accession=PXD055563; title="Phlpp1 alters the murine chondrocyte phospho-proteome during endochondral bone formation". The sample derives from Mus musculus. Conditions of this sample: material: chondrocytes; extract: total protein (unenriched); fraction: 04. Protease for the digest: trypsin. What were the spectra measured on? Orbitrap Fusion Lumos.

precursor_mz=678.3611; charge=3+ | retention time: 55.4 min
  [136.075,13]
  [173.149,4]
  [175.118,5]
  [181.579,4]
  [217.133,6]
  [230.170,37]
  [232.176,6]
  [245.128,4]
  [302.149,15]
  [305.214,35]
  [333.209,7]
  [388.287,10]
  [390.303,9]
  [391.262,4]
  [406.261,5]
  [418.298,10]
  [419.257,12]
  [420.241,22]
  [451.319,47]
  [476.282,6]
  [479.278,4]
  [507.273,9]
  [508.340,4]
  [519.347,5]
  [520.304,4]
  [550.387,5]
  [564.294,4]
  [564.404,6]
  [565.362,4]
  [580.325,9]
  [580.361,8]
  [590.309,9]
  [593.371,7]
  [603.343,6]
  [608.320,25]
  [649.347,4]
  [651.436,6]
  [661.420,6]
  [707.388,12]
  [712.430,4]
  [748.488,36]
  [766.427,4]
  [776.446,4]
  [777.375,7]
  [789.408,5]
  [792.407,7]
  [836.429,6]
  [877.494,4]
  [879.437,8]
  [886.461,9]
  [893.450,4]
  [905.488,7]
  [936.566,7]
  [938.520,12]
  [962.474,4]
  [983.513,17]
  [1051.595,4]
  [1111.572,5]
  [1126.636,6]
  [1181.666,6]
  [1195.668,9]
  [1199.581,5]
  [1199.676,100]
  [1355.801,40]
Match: [TMTpro]-TNETEYQDPTVK[TMTpro]
Estimated probability: 99%
Cleavages seen: 8 of 11
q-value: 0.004
Source protein: Calcium uptake protein 2, mitochondrial (Micu2, Q8CD10)
Neutral mass: 2032.061 Da
Order not shown by the fragments: T4-E5, Y6-D8
Peak annotations:
y1 451.32
y2 550.39
y3 651.44
y4 748.49
b1 406.26
b2 520.30
b3 649.35
b5 879.44
imm(Y) 136.08
tag ion 305.21